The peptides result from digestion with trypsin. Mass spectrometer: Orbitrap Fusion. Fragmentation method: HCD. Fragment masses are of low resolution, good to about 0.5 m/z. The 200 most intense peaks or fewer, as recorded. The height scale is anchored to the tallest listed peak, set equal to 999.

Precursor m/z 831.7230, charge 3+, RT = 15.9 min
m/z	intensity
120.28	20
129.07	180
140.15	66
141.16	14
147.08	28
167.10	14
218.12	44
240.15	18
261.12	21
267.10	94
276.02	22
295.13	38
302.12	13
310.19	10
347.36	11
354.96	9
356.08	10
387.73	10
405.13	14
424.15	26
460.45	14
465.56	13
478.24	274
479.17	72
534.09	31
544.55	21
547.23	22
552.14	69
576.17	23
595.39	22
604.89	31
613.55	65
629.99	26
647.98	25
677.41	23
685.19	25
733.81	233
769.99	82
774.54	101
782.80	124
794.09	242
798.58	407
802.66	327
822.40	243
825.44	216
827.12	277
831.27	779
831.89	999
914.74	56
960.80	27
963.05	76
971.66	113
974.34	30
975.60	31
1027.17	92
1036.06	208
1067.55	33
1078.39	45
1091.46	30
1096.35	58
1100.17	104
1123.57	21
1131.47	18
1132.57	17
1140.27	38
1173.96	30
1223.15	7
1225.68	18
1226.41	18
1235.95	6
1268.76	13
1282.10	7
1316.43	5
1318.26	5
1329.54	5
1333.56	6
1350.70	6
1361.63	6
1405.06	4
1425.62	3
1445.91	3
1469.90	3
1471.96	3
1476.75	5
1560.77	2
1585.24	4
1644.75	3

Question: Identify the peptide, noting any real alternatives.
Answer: FFKENEATTAEHNHNKGNGGYK - 0.99

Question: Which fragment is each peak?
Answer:
ion	m/z
y_20+++	733.81
y_19++	1036.06
y_1-H2O+	129.07
y_21+++	782.80
y_18++	971.66
y_20++	1100.17
a_2+	267.10
b_4+	552.14
y_11++	613.55
y_17++	914.74
b_2+	295.13
y_9+	974.34
y_1+	147.08
y_4+	424.15
y_6+	595.39
y_11+	1225.68
b_3-H2O+	405.13
b_11+	1268.76
y_2+	310.19
y_13+	1425.62

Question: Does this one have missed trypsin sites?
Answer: Cleavage did not occur after K3 and K16; the total is 2.

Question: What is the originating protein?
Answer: BTB/POZ domain-containing protein 8 (Btbd8, D3YUB6), residues 1447 to 1468 (shared; other genes: 1).

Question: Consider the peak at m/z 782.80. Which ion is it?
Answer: Ion y_21+++ is the peak at m/z 782.80: the last 21 residues (FKENEATTAEHNHNKGNGGYK), charge 3+.

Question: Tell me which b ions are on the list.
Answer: b2, b4 and b11.